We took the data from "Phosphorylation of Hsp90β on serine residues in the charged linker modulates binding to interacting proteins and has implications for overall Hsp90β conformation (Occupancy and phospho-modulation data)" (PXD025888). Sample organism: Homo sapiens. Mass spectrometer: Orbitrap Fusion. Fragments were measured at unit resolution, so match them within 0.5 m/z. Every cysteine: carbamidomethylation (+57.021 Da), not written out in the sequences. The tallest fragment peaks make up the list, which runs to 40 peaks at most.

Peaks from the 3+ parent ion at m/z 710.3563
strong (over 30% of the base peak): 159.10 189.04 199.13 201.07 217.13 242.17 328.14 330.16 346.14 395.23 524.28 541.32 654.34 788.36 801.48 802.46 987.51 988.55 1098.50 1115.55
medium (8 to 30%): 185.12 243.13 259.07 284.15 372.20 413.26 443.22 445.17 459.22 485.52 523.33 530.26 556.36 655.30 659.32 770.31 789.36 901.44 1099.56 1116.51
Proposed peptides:
1. DTELAEELLQWFLQEEK[+8.0142] (prob. 99%)
PTMs: a heavy SILAC label on K17
Monoisotopic mass: 2128.0456 Da
Mass error: +0.7 ppm
Protein: Clathrin heavy chain 1 (CLTC, Q00610)
Protein positions: 1546-1562
Species: Homo sapiens
Marked peaks: 284.15 is y2; 413.26 is y3; 541.32 is y4; 654.34 is y5; 801.48 is y6; 987.51 is y7; 1115.55 is y8; 217.13 is b2; 346.14 is b3; 459.22 is b4; 530.26 is b5; 659.32 is b6; 788.36 is b7; 901.44 is b8; 523.33 is y4-H2O; 524.28 is y4-NH3; 199.13 is b2-H2O; 770.31 is b7-H2O; 189.04 is a2; 328.14 is b3-H2O or y5 2+; 159.10 is immonium W; 655.30 is y5 isotope; 789.36 is b7 isotope; 802.46 is y6 isotope; 988.55 is y7 isotope; 1116.51 is y8 isotope